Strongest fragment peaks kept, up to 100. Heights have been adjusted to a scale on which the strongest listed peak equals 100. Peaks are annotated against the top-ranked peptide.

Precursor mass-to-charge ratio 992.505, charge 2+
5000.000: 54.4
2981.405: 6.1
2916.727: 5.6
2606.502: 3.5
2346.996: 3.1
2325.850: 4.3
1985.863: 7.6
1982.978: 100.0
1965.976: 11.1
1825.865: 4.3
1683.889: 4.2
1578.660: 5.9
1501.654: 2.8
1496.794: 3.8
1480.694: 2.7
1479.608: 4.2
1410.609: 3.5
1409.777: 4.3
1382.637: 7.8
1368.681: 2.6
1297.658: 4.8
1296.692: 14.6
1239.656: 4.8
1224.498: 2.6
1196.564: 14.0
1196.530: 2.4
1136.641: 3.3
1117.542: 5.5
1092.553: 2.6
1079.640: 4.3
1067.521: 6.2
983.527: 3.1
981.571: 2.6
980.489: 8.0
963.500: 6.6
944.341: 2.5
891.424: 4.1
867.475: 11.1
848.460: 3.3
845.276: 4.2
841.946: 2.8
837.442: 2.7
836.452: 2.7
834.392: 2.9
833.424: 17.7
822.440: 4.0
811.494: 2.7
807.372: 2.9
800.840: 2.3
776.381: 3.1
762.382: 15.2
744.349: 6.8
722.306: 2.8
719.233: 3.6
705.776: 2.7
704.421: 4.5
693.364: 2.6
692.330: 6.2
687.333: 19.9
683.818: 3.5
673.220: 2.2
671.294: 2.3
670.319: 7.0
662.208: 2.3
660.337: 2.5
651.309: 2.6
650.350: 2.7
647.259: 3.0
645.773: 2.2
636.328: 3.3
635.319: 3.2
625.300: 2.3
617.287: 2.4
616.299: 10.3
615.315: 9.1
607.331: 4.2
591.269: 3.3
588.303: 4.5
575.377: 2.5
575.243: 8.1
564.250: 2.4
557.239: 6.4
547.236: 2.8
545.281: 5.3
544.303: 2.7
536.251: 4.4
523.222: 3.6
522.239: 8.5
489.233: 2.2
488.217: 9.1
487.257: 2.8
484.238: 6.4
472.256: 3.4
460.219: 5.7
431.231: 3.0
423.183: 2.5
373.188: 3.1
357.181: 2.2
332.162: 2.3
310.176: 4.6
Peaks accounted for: 575.377 -> y_5, 704.421 -> y_6, 867.475 -> y_7, 1079.640 -> y_9, 1239.656 -> y_10, 1296.692 -> y_11, 1409.777 -> y_12, 1496.794 -> y_13, 841.946 -> y_14++, 488.217 -> b_4, 575.243 -> b_5, 1117.542 -> b_10, 833.424 -> y_14-NH3++, 557.239 -> b_5-H2O, 670.319 -> b_6-H2O, 460.219 -> a_4
Proposed sequence: SDVWSLGC(cam)VLYELTTLK
How sure: 99%
Mods: carbamidomethylation on C8
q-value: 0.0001

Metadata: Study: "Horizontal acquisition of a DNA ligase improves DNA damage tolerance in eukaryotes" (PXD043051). Organism: Adineta vaga. The sample: material: whole animal soluble protein extract. Digestion of the proteins employed trypsin. Acquisition instrument: timsTOF Pro.